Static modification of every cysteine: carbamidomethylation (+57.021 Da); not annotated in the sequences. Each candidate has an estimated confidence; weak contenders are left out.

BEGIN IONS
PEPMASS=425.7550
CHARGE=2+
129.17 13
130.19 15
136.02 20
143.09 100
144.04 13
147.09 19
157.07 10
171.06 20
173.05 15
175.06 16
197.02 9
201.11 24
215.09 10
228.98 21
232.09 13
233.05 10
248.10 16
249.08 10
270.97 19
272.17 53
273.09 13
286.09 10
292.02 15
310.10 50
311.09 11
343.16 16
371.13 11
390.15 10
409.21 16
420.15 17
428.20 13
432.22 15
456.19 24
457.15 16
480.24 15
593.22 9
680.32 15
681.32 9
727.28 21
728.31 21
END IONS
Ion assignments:
- y1 +K, 147.09
- y2 +Y, 310.10
- y3 +V, 409.21
- y4 +A, 480.24
- y5 +L, 593.22
- y6 +S, 680.32
- b2 +GL, 171.06
- b4 +SL, 371.13
- a2, 143.09
- imm(Y), 136.02
Top hit: GLSLAVYK (confidence 99%)
Molecular formula: C40H67N9O11
Theoretical neutral mass: 849.4960 Da
Intensity explained: 37%
Taxon: Trichodesmium erythraeum
Measured neutral mass: 849.495 Da

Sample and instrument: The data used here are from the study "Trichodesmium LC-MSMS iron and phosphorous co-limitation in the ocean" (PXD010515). Material from Trichodesmium erythraeum IMS101 was analysed. Trichodesmium erythraeum IMS101 was grown under replete, iron-limited, phosphorus-limited and Fe/P co-limited conditions. Cell lines had been selected under 380 or 750 ppm CO2 for about 7 years. The study compares label-free proteomes across nutrient and CO2 treatments with three biological replicates each. Conditions of this sample: strain: IMS101. The proteins had been digested by trypsin. Data were collected on Orbitrap Fusion. Fragment m/z values are accurate only to about 0.5.